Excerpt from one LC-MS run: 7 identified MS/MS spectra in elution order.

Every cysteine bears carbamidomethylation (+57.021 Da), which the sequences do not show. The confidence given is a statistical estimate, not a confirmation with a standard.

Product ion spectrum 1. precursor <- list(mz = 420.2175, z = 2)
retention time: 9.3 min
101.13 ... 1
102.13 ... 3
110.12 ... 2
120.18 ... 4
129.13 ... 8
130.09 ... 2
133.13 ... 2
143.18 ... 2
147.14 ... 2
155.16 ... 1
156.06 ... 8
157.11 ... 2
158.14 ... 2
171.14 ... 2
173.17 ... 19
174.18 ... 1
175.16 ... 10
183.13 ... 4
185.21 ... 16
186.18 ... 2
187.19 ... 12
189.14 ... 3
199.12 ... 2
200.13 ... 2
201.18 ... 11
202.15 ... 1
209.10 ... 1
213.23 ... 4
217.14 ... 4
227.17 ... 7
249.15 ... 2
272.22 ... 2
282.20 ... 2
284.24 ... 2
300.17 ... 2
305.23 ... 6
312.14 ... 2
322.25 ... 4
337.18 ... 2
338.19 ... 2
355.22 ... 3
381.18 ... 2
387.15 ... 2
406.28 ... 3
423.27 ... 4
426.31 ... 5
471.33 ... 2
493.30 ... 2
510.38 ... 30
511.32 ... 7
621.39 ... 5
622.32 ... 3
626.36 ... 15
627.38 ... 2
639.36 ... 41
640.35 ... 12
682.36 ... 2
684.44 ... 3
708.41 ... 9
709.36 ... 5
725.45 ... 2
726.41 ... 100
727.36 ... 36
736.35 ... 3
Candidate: ISESTFR (confidence 99%)
Precursor mass error: +2.3 ppm
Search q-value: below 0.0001
Species: Nitrosopumilus maritimus
Ions assigned:
m/z 726.41: y6+
m/z 639.36: y5+
m/z 727.36: y6+ M+1
m/z 510.38: y4+
m/z 173.17: a2+
m/z 640.35: y5+ M+1
m/z 201.18: b2+
m/z 175.16: y1+
m/z 708.41: y6-H2O+
m/z 511.32: y4+ M+1
m/z 305.23: y2-NH3+
m/z 621.39: y5-H2O+
m/z 423.27: y3+
m/z 183.13: b2-H2O+
m/z 120.18: imm(F)
m/z 322.25: y2+
m/z 406.28: y3-NH3+
m/z 493.30: y4-NH3+
m/z 158.14: y1-NH3+

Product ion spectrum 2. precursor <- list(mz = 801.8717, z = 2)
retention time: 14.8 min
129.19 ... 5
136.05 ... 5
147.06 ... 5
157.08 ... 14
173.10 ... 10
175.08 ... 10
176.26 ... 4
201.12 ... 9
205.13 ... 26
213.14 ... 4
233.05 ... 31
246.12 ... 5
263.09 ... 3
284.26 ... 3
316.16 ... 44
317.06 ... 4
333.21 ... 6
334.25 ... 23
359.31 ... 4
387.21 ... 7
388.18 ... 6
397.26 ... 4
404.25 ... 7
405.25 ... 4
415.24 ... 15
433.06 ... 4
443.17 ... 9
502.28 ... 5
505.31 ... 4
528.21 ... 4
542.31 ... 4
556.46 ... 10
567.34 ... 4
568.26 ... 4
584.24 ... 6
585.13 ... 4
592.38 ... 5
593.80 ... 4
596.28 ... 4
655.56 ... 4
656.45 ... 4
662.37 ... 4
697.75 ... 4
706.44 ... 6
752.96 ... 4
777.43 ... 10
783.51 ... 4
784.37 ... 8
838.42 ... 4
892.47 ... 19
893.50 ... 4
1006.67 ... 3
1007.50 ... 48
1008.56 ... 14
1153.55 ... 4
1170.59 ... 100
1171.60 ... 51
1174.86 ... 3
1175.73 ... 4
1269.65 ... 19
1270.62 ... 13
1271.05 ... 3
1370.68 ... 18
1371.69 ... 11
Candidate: TMTVYDDANSTASVK (confidence 99%)
Precursor mass error: +2.8 ppm
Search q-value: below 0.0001
Species: Nitrosopumilus maritimus
Ions assigned:
m/z 1170.59: y11+
m/z 1171.60: y11+ M+1
m/z 1007.50: y10+
m/z 316.16: b3-H2O+
m/z 233.05: b2+
m/z 205.13: a2+
m/z 334.25: b3+
m/z 892.47: y9+
m/z 1269.65: y12+
m/z 1370.68: y13+
m/z 415.24: b4-H2O+
m/z 1008.56: y10+ M+1
m/z 1371.69: y13+ M+1
m/z 777.43: y8+
m/z 387.21: y4-NH3+
m/z 404.25: y4+
m/z 706.44: y7+
m/z 333.21: y3+
m/z 147.06: y1+
m/z 129.19: y1-H2O+
m/z 592.38: y6+
m/z 246.12: y2+
m/z 136.05: imm(Y)
m/z 893.50: y9+ M+1
m/z 596.28: b5+
m/z 568.26: a5+
m/z 505.31: y5+
m/z 1153.55: y11-NH3+

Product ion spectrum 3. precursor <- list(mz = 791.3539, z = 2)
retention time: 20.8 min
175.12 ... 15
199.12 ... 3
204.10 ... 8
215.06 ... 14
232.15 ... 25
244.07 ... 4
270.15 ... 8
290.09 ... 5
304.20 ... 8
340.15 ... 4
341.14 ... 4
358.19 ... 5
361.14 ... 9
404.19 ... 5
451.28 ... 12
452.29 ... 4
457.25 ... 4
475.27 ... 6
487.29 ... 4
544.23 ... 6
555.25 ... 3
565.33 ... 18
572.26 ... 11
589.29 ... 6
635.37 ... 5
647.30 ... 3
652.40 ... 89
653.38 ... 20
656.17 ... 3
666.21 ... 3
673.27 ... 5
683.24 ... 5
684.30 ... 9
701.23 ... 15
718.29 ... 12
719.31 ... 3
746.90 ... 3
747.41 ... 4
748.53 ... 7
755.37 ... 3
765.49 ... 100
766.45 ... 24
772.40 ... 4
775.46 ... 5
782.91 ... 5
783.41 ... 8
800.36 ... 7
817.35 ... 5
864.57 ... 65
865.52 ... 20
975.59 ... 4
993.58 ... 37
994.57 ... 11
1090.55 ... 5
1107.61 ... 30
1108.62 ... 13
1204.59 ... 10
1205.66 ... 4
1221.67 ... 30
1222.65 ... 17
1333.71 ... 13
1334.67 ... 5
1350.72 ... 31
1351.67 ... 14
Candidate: ACENNEVISNFER (confidence 99%)
Precursor mass error: +2.7 ppm
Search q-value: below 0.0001
Species: Nitrosopumilus maritimus
Ions assigned:
m/z 765.49: y6+
m/z 652.40: y5+
m/z 864.57: y7+
m/z 993.58: y8+
m/z 1350.72: y11+
m/z 1107.61: y9+
m/z 1221.67: y10+
m/z 232.15: b2+
m/z 766.45: y6+ M+1
m/z 653.38: y5+ M+1
m/z 865.52: y7+ M+1
m/z 565.33: y4+
m/z 1222.65: y10+ M+1
m/z 175.12: y1+
m/z 701.23: b6-NH3+
m/z 1351.67: y11+ M+1
m/z 1333.71: y11-NH3+
m/z 1108.62: y9+ M+1
m/z 718.29: b6+
m/z 451.28: y3+
m/z 994.57: y8+ M+1
m/z 572.26: b5-NH3+
m/z 1204.59: y10-NH3+
m/z 361.14: b3+
m/z 204.10: a2+
m/z 304.20: y2+
m/z 800.36: b7-NH3+
m/z 589.29: b5+
m/z 475.27: b4+
m/z 1334.67: y11-NH3+ M+1
m/z 635.37: y5-NH3+
m/z 1090.55: y9-NH3+
m/z 817.35: b7+
m/z 457.25: b4-H2O+
m/z 747.41: y6-H2O+
m/z 975.59: y8-H2O+
m/z 1205.66: y10-NH3+ M+1
m/z 452.29: y3+ M+1
m/z 719.31: b6+ M+1

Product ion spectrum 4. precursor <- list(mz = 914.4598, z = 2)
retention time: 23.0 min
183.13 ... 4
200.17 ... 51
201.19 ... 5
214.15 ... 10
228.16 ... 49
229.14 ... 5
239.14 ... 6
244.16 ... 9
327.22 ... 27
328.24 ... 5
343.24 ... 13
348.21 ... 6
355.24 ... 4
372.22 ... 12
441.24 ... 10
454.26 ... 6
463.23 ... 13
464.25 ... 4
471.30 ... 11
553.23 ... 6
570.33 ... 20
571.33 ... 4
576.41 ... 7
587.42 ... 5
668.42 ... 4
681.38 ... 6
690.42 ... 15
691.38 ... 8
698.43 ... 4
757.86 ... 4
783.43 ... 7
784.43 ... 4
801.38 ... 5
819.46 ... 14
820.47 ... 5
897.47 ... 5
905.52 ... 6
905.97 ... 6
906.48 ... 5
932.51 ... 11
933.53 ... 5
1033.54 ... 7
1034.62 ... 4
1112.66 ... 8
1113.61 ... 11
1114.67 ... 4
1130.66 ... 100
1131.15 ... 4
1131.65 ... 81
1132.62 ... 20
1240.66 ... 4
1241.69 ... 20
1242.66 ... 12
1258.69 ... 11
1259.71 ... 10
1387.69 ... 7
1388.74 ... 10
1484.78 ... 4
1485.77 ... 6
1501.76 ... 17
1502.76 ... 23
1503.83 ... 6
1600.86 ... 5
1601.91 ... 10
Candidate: NIVNEQPTLENIDNSK (confidence 99%)
Precursor mass error: +2.2 ppm
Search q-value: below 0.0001
Species: Nitrosopumilus maritimus
Ions assigned:
m/z 1130.66: y10+
m/z 200.17: a2+
m/z 228.16: b2+
m/z 327.22: b3+
m/z 1241.69: y11-NH3+
m/z 570.33: b5+
m/z 1501.76: y13+
m/z 690.42: y6+
m/z 819.46: y7+
m/z 463.23: y4+
m/z 1242.66: y11-NH3+ M+1
m/z 1113.61: y10-NH3+
m/z 1258.69: y11+
m/z 932.51: y8+
m/z 1259.71: y11+ M+1
m/z 441.24: b4+
m/z 691.38: y6+ M+1
m/z 1112.66: y10-H2O+
m/z 1387.69: y12+
m/z 1033.54: y9+
m/z 576.41: y5+
m/z 553.23: b5-NH3+
m/z 348.21: y3+
m/z 905.52: precursor-H2O++
m/z 681.38: b6-NH3+
m/z 1600.86: y14+
m/z 801.38: y7-H2O+
m/z 820.47: y7+ M+1
m/z 933.53: y8+ M+1
m/z 571.33: b5+ M+1
m/z 698.43: b6+
m/z 1484.78: y13-NH3+
m/z 1034.62: y9+ M+1
m/z 464.25: y4+ M+1
m/z 1114.67: y10-NH3+ M+1
m/z 1240.66: y11-H2O+

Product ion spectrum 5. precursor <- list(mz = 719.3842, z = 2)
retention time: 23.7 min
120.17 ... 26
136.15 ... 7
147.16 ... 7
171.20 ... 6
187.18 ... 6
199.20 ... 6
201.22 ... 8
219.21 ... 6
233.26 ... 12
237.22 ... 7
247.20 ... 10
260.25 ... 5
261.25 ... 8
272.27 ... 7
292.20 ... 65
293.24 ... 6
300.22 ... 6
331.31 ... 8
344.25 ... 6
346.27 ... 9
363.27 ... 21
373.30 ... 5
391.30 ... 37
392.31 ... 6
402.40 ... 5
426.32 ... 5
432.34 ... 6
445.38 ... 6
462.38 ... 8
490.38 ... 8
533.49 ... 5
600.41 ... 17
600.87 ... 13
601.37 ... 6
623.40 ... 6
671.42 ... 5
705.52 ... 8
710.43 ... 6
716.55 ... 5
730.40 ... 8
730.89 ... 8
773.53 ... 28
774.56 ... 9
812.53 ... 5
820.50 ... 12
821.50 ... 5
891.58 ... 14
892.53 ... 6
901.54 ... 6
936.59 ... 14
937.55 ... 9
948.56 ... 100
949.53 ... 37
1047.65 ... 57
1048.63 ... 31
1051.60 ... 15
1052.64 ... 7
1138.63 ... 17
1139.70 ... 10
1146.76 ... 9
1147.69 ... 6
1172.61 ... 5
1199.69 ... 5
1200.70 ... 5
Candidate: SGFVVGADTATTAIK (confidence 99%)
Precursor mass error: +1.9 ppm
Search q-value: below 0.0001
Species: Nitrosopumilus maritimus
Ions assigned:
m/z 948.56: y10+
m/z 292.20: b3+
m/z 1047.65: y11+
m/z 391.30: b4+
m/z 949.53: y10+ M+1
m/z 1048.63: y11+ M+1
m/z 120.17: imm(F)
m/z 363.27: a4+
m/z 600.41: b7-H2O+
m/z 891.58: y9+
m/z 820.50: y8+
m/z 1146.76: y12+
m/z 490.38: b5+
m/z 705.52: y7+
m/z 462.38: a5+
m/z 331.31: y3+
m/z 147.16: y1+
m/z 392.31: b4+ M+1
m/z 432.34: y4+
m/z 710.43: precursor-H2O++
m/z 892.53: y9+ M+1
m/z 1147.69: y12+ M+1
m/z 533.49: y5+
m/z 821.50: y8+ M+1
m/z 260.25: y2+
m/z 373.30: b4-H2O+

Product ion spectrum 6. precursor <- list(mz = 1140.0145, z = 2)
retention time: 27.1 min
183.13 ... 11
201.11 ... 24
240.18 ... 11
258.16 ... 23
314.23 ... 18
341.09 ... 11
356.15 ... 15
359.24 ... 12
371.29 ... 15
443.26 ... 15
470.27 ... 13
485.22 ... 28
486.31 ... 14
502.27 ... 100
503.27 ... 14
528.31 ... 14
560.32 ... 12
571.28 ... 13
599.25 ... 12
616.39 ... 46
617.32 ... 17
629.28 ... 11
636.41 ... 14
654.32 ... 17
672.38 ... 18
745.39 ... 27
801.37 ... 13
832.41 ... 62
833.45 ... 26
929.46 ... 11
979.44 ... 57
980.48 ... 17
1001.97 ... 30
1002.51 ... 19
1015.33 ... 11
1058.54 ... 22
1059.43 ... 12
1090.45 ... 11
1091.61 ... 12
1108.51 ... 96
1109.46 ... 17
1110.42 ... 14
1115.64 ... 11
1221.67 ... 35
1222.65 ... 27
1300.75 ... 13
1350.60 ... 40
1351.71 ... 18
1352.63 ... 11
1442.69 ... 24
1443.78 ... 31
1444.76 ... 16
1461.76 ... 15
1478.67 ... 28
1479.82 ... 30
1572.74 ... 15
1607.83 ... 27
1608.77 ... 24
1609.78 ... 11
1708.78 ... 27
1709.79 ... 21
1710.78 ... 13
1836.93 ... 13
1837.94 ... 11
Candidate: EAIEQTEQEIEFSENPEEK (confidence 99%)
Precursor mass error: +0.9 ppm
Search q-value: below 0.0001
Species: Nitrosopumilus maritimus
Ions assigned:
m/z 502.27: y4+
m/z 1108.51: y9+
m/z 832.41: y7+
m/z 979.44: y8+
m/z 616.39: y5+
m/z 1350.60: y11+
m/z 1221.67: y10+
m/z 1479.82: y12+ M+1
m/z 1478.67: y12+
m/z 485.22: y4-NH3+
m/z 1222.65: y10+ M+1
m/z 1708.78: y14+
m/z 1607.83: y13+
m/z 745.39: y6+
m/z 833.45: y7+ M+1
m/z 201.11: b2+
m/z 1608.77: y13+ M+1
m/z 258.16: y2-H2O+
m/z 1058.54: b9+
m/z 1709.79: y14+ M+1
m/z 672.38: b6+
m/z 314.23: b3+
m/z 1351.71: y11+ M+1
m/z 617.32: y5+ M+1
m/z 654.32: b6-H2O+
m/z 1109.46: y9+ M+1
m/z 980.48: y8+ M+1
m/z 1461.76: y12-NH3+
m/z 443.26: b4+
m/z 503.27: y4+ M+1
m/z 1836.93: y15+
m/z 571.28: b5+
m/z 1300.75: b11+
m/z 801.37: b7+
m/z 599.25: y5-NH3+
m/z 1059.43: b9+ M+1
m/z 1837.94: y15+ M+1
m/z 929.46: b8+
m/z 183.13: b2-H2O+

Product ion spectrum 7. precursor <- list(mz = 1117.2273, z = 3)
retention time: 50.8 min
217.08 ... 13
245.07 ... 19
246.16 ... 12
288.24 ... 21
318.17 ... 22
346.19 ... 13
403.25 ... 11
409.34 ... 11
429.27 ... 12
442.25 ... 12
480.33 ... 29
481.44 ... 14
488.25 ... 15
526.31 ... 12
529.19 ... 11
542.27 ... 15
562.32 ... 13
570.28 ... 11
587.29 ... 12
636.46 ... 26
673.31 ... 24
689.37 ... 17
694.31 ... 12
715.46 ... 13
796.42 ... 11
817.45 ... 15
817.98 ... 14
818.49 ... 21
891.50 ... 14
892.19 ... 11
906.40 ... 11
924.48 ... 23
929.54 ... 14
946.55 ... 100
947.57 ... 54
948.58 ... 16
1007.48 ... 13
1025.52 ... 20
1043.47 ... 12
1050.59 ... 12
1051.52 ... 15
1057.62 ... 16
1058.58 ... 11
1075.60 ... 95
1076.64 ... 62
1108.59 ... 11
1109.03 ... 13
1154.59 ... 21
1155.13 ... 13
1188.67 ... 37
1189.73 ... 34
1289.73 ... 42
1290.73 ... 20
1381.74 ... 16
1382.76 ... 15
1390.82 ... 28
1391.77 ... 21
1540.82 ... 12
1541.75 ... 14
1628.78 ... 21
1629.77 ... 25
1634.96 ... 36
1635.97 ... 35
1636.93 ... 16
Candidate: STFFSAATETPVASGNFPFTTIEPNVGVAYVK (confidence 90%)
Precursor mass error: +1.4 ppm
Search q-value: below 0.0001
Species: Nitrosopumilus maritimus
Ions assigned:
m/z 946.55: y9+
m/z 1075.60: y10+
m/z 1076.64: y10+ M+1
m/z 947.57: y9+ M+1
m/z 1289.73: y12+
m/z 1188.67: y11+
m/z 1634.96: y15+
m/z 1635.97: y15+ M+1
m/z 1189.73: y11+ M+1
m/z 480.33: y4+
m/z 1390.82: y13+
m/z 636.46: y6+
m/z 924.48: b9-H2O+
m/z 318.17: b3-H2O+
m/z 1391.77: y13+ M+1
m/z 1154.59: y22++
m/z 1025.52: b10-H2O+
m/z 1290.73: y12+ M+1
m/z 1057.62: y10-H2O+
m/z 1381.74: y27-H2O++
m/z 542.27: a5+
m/z 929.54: y9-NH3+
m/z 817.98: y15++
m/z 891.50: y16++
m/z 562.32: y5-NH3+
m/z 694.31: b7-H2O+
m/z 1043.47: b10+
m/z 409.34: y3+
m/z 570.28: b5+

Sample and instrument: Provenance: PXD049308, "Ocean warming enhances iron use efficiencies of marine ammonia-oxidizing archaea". Organism of origin: Nitrosopumilus maritimus SCM1. Conditions of this sample: strain: SCM1; material: whole cells; medium: trace metal clean medium with 1 mM ammonia. Protein digestion was performed with trypsin. The mass spectrometer used for acquisition was Orbitrap Fusion. Fragments were measured at unit resolution, so match them within 0.5 m/z.